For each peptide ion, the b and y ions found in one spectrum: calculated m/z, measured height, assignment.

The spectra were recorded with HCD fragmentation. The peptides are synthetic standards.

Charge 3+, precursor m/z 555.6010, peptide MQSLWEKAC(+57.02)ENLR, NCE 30
```text
175.119 110 y1
260.106 310 b2
347.138 70 b3
402.246 40 y3
445.729 120 y7++
510.251 80 y8++
531.289 70 y4
603.290 440 y9++
659.832 170 y10++
691.319 140 y5
703.348 999 y11++
762.356 310 y6
767.378 220 y12++
890.451 170 y7
1019.494 130 y8
1205.573 70 y9
```

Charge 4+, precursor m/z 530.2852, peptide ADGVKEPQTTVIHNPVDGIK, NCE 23
```text
147.113 30 y1
187.071 260 b2
244.093 30 b3
317.218 40 y3
343.161 20 b4
398.228 20 y11+++
413.209 30 b8++
431.910 20 y12+++
432.245 30 y4
440.238 50 y8++
463.733 20 b9++
496.780 80 y9++
506.947 50 y14+++
529.942 150 b15+++
546.314 90 y10++
592.660 230 y16+++
596.838 200 y11++
600.299 50 b6
620.333 20 b12++
625.683 70 y17+++
628.366 80 y6
644.690 999 y18+++
647.362 420 y12++
683.032 350 y19+++
697.352 20 b7
711.391 20 y13++
742.409 60 y7
759.917 90 y14++
824.439 30 y15++
825.410 40 b8
879.468 40 y8
888.486 20 y16++
992.552 20 y9
```

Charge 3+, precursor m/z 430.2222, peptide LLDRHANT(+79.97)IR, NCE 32
```text
175.119 999 y1
227.175 130 b2
288.203 999 y2
318.185 250 b5++
327.652 30 y5++
342.202 40 b3
353.703 140 b6++
410.725 180 b7++
498.303 200 b4
531.746 230 y8++
583.260 40 y4
588.288 310 y9++
635.362 330 b5
654.297 70 y5
706.399 60 b6
```